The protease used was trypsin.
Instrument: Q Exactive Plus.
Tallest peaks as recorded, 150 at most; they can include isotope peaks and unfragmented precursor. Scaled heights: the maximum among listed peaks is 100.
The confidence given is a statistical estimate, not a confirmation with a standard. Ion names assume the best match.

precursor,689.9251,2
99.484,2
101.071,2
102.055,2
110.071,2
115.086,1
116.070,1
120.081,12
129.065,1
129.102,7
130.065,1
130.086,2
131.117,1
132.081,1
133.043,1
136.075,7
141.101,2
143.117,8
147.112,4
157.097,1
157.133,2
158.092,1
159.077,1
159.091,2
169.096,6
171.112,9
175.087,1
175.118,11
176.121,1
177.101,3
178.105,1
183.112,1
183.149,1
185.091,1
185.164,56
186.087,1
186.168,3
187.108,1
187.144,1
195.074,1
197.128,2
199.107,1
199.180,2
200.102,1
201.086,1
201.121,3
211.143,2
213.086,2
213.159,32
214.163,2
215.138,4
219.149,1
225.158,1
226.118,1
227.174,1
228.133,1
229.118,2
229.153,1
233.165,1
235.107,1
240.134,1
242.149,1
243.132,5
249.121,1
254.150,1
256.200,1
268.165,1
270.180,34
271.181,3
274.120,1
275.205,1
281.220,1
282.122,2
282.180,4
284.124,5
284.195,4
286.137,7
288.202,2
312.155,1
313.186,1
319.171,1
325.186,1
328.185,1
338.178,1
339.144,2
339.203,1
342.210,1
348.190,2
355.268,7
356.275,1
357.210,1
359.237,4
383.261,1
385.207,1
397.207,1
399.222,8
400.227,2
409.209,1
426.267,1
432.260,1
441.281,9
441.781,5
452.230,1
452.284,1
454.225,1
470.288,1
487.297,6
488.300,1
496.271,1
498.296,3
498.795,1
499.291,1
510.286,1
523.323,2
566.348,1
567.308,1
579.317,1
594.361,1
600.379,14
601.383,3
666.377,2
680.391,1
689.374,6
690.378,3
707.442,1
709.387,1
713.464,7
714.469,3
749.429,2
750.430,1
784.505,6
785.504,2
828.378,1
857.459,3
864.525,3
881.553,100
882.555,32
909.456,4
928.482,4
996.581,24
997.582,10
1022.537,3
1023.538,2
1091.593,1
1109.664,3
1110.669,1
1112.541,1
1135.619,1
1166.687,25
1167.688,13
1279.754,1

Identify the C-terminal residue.
R (arginine).

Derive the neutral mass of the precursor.
Result 1377.836 Da; calc: (m/z − 1.00728) × 2.

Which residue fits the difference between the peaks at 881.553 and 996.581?
Measured gap 115.028 versus residue mass 115.027: a match to aspartate (D).

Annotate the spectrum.
175.118 (y1 +R) | 288.202 (y2 +L) | 359.237 (y3 +A) | 487.297 (y4 +Q) | 600.379 (y5 +L) | 713.464 (y6 +I) | 784.505 (y7 +A) | 881.553 (y8 +P) | 441.281 (y8 2+) | 996.581 (y9 +D) | 1109.664 (y10 +L) | 1166.687 (y11 +G) | 213.159 (b2 +VL) | 270.180 (b3 +G) | 383.261 (b4 +L) | 666.377 (b7 +DPA) | 158.092 (y1-NH3) | 342.210 (y3-NH3) | 864.525 (y8-NH3) | 185.164 (a2) | 355.268 (a4) | 141.101 (int. PA-CO) | 143.117 (int. LG-CO) | 169.096 (int. PA) | 171.112 (int. LG) | 185.091 (int. DP-CO) | 199.180 (int. IL-CO) | 200.102 (int. QA) | 201.121 (int. LD-CO) | 213.086 (int. DP) | 227.174 (int. IL) | 229.118 (int. LD) | 242.149 (int. LQ) | 282.180 (int. PAI) | 284.124 (int. DPA) | 284.195 (int. LGL) | 286.137 (int. GLD) | 313.186 (int. LQA) | 397.207 (int. LDPA) | 399.222 (int. LGLD) | 426.267 (int. AILQ) | 523.323 (int. PAILQ) | 594.361 (int. PAILQA) | 101.071 (imm. Q) | 176.121 (y1 iso1) | 186.168 (a2 iso1) | 214.163 (b2 iso1) | 271.181 (b3 iso1) | 356.275 (a4 iso1) | 400.227 (int. LGLD iso1) | 441.781 (y8 2+ iso1) | 488.300 (y4 iso1) | 601.383 (y5 iso1) | 714.469 (y6 iso1) | 785.504 (y7 iso1) | 882.555 (y8 iso1) | 997.582 (y9 iso1) | 1110.669 (y10 iso1) | 1167.688 (y11 iso1)

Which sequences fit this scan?
VLGLDPAILQALR
Conf.: 99%
Likely also present: ELILC[+57.0215]GLFLGSR [z=2] - 243.132 (b2) | 319.171 (y3) | 749.429 (y7) | 909.456 (y8) | 1022.537 (y9) | 1135.619 (y10)